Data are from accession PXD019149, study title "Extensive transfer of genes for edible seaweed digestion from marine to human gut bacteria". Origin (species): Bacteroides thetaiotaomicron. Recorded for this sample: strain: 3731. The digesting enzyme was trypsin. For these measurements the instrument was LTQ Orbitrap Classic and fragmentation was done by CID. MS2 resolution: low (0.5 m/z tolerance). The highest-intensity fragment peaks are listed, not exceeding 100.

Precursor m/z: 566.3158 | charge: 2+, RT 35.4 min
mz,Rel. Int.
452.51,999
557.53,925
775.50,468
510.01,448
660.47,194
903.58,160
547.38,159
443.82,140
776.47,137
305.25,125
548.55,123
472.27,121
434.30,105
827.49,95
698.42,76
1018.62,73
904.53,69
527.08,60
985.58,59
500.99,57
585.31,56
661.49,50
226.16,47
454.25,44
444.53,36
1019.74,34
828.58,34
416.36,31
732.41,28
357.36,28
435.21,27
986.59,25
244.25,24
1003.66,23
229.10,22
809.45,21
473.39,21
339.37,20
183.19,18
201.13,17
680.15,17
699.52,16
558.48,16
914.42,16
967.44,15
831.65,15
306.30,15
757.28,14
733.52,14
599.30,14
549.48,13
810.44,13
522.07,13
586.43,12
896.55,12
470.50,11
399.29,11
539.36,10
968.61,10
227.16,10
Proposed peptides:
1. IDKDLLESAK (prob. 99%)
Modified residues: none | Intensity explained: 85% | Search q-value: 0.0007 | Residues whose order the peaks leave open: S8-A9
Peak identities: 229.10 (b2) | 305.25 (y3) | 357.36 (b3) | 416.36 (y4-H2O) | 434.30 (y4) | 435.21 (y4 M+1) | 452.51 (y8 2+) | 454.25 (b4-H2O) | 472.27 (b4) | 473.39 (b4 M+1) | 510.01 (y9 2+) | 547.38 (y5) | 557.53 (prec-H2O 2+) | 585.31 (b5) | 586.43 (b5 M+1) | 660.47 (y6) | 661.49 (y6 M+1) | 698.42 (b6) | 699.52 (b6 M+1) | 775.50 (y7) | 776.47 (y7 M+1) | 809.45 (b7-H2O) | 827.49 (b7) | 828.58 (b7 M+1) | 903.58 (y8) | 904.53 (y8 M+1) | 985.58 (b9) | 986.59 (b9 M+1) | 1018.62 (y9) | 1019.74 (y9 M+1)